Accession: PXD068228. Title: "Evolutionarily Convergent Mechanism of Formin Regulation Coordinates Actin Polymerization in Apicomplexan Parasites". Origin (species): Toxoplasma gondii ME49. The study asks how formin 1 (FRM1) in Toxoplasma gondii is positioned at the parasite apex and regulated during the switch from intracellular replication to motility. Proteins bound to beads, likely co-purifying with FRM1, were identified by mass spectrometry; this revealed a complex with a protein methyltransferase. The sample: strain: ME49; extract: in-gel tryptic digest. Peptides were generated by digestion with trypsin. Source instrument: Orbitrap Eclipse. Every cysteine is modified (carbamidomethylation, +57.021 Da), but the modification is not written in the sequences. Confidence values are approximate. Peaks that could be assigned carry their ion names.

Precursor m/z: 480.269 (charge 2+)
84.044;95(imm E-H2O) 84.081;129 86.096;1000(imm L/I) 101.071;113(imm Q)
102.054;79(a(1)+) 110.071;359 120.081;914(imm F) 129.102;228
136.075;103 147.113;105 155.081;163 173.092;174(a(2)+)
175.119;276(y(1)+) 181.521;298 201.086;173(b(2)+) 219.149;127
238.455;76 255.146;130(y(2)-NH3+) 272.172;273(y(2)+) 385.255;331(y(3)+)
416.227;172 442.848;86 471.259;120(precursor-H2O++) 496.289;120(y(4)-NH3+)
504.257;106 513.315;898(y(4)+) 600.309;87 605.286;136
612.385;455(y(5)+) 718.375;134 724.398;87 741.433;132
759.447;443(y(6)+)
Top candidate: EAFVQLPR
Confidence: 99%
Mods: none; Formula: C44H70N12O12; Calculated mass: 958.5236 Da; Share of listed intensity explained: 69%; Bonds covered: 6 of 7; Protein's organism: Toxoplasma gondii